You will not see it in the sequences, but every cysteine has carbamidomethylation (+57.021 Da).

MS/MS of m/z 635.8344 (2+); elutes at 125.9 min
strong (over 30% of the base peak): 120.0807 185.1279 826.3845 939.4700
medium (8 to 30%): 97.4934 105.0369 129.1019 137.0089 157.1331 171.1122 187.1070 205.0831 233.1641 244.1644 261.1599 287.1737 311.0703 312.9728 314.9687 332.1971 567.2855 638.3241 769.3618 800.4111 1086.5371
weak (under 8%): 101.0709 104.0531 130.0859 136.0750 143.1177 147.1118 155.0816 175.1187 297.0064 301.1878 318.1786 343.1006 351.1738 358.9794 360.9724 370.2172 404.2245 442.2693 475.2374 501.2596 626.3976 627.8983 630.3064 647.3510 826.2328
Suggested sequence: ALFLGMAYGATR, secure, 99%
Formula: C58H91N15O15S
Calculated mass: 1269.6540 Da
Bonds covered: 8 of 11
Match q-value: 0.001
Precursor neutral mass: 1269.654 Da
Peaks accounted for: [(175.1187, "y1"), (404.2245, "y4"), (567.2855, "y5"), (638.3241, "y6"), (769.3618, "y7"), (826.3845, "y8"), (939.4700, "y9"), (1086.5371, "y10"), (185.1279, "b2"), (332.1971, "b3"), (157.1331, "a2"), (143.1177, "int(LG-CO)"), (171.1122, "int(LG)"), (233.1641, "int(LF-CO)"), (261.1599, "int(LF)"), (318.1786, "int(FLG)"), (104.0531, "immonium M"), (120.0807, "immonium F"), (136.0750, "immonium Y")]

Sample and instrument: Species listed for the study: Macaca mulatta and Rattus norvegicus. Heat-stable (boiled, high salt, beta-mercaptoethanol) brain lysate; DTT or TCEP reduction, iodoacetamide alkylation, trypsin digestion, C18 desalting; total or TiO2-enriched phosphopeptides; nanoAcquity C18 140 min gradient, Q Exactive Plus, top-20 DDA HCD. Digestion: trypsin.